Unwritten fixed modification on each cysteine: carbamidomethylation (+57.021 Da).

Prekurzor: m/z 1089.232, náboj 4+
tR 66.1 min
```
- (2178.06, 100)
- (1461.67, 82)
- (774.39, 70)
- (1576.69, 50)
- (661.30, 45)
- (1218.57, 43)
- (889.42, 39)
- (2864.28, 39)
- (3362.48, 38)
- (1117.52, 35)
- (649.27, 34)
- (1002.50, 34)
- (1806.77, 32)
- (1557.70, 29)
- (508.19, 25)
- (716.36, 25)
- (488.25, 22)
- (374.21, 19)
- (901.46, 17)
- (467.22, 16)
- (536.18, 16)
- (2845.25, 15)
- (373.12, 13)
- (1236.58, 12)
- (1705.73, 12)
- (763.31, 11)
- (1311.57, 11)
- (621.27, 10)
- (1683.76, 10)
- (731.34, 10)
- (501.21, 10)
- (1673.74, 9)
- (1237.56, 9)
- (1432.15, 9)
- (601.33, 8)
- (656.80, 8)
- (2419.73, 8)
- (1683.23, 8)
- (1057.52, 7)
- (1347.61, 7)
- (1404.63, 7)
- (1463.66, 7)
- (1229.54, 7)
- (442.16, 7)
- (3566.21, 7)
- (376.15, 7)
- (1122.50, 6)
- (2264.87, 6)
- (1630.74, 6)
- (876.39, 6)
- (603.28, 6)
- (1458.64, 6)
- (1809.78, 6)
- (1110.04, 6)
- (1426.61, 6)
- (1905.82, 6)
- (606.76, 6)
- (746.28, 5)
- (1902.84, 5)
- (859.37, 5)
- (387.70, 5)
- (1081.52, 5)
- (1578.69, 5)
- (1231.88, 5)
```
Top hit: CDPYLNIDPGTMNPYQHGEVFVTEDGGETDLDLGHYER
Probability correct: 99%
Modifications: only the fixed ones; Calculated monoisotopic mass: 4352.8903 Da; Intensity explained: 66%; Backbone bonds with an ion: 20 of 37; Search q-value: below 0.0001; Protein match: CTP synthase (pyrG, A0A0B7GX09); Protein positions: 41-78; Stretches of unproven order: C1-P3, D8-N13, P14-F21, G34-H35, Y36-R38
Annotated peaks:
b(3)	373.12
internal PYL	374.21
internal DPY	376.15
y(6)(2+)	387.70
y(3)	467.22
internal PYLN	488.25
internal PGTMN	501.21
a(4)	508.19
b(4)	536.18
internal PYLNI	601.33
a(5)	621.27
b(5)	649.27
y(5)	661.30
internal PYLNID	716.36
y(13)(2+)	731.34
b(6)-17	746.28
b(6)	763.31
y(6)	774.39
b(7)-17	859.37
b(7)	876.39
y(7)	889.42
y(8)	1002.50
y(9)	1117.52
y(10)	1218.57
y(22)-17(2+)	1229.54
y(11)	1347.61
y(12)	1404.63
y(25)(2+)	1432.15
y(13)	1461.67
y(14)	1576.69
y(30)-17(2+)	1673.74
y(15)	1705.73
y(16)	1806.77
y(17)	1905.82
y(25)-18	2845.25

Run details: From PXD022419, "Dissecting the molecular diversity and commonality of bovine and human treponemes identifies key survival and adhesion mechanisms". Sample details: organism: Treponema phagedenis; material: cell pellet. Digestion was done with trypsin. Instrument | Q Exactive.